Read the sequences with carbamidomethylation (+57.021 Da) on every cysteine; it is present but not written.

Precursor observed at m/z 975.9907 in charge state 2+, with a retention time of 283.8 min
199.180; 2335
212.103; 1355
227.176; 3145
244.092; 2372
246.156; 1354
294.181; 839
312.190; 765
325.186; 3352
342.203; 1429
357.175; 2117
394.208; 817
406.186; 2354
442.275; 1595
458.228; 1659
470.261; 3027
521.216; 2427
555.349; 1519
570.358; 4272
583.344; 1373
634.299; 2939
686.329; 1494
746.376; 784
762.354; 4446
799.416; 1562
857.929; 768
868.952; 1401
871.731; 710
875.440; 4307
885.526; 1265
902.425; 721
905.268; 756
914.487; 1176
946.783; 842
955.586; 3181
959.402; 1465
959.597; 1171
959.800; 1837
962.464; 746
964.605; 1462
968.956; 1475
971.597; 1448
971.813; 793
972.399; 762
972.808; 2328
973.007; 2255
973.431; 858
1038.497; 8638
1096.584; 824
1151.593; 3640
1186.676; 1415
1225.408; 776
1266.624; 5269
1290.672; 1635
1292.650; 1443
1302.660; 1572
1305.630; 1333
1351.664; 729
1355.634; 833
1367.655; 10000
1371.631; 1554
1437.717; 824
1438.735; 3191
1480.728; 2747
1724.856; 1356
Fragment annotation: 246.16 = y2 +AR | 406.19 = y3 +C | 521.22 = y4 +D | 634.30 = y5 +L | 762.35 = y6 +Q | 875.44 = y7 +L | 1038.50 = y8 +Y | 1151.59 = y9 +I | 1266.62 = y10 +D | 1367.66 = y11 +T | 1480.73 = y12 +L | 227.18 = b2 +LL | 342.20 = b3 +D | 470.26 = b4 +Q | 583.34 = b5 +L | 799.42 = b7 +TD | 199.18 = a2 | 555.35 = a5 | 244.09 = DQ internal | 357.18 = LDQ internal | 458.23 = DQLT internal
Possible sequences:
- LLDQLTDIYLQLDCAR as its M+1 isotope - highly likely
Explained intensity: 53%; Order taken from the database: A15-R16

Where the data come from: The biological material was derived from Homo sapiens. The digesting enzyme was trypsin. Dissociation method: HCD.